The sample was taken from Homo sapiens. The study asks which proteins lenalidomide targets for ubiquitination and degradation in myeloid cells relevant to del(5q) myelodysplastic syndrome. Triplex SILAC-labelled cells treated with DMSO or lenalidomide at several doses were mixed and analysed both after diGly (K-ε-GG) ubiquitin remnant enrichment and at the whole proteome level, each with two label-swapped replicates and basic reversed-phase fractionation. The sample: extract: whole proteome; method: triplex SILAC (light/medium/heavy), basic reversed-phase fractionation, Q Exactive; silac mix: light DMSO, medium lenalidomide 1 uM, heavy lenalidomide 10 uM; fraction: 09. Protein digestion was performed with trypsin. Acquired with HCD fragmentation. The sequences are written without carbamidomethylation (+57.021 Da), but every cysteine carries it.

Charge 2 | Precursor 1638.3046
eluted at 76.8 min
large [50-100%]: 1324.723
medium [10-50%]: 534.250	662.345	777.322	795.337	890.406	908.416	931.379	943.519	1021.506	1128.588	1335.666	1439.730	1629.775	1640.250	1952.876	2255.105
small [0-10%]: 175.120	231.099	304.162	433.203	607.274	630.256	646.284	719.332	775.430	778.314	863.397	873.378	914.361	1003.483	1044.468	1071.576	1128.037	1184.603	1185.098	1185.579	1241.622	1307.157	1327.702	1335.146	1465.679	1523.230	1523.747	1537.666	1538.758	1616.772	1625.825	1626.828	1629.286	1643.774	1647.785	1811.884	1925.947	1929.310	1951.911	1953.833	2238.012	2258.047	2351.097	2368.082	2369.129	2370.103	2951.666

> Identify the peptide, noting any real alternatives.
TEFTQGMILPTMNGESVDPVGQPALKTEER (0.99)

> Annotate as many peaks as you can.
- y1+, 175.12
- b2+, 231.10
- y2+, 304.16
- y3+, 433.20
- y4+, 534.25
- b5+, 607.27
- int(PTMNGE), 630.26
- b6-H2O+, 646.28
- y5+, 662.35
- y6+, 775.43
- b7-H2O+, 777.32
- b7-NH3+, 778.31
- b7+, 795.34
- b8-H2O+, 890.41
- b8+, 908.42
- y8+, 943.52
- b9-H2O+, 1003.48
- b9+, 1021.51
- y9+, 1071.58
- y21++, 1128.04
- y10+, 1128.59
- y22++, 1184.60
- y22++ isotope, 1185.10
- y12+, 1324.72
- y25++, 1335.15
- y13+, 1439.73
- y28++, 1523.23
- y15+, 1625.83
- y15+ isotope, 1626.83
- precursor-H2O++, 1629.29
- precursor-NH3++, 1629.78
- y17+, 1811.88
- y18+, 1925.95
- b18+, 1951.91
- y21+, 2255.11

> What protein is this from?
Activator of 90 kDa heat shock protein ATPase homolog 1 (AHSA1, O95433), residues 157 to 186.

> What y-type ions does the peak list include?
y1, y2, y3, y4, y5, y6, y8, y9, y10, y12, y13, y15, y17, y18, y21, y22, y25 and y28.

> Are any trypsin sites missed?
1, on the C-terminal side of K26.

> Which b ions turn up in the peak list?
b2, b5, b7, b8, b9 and b18.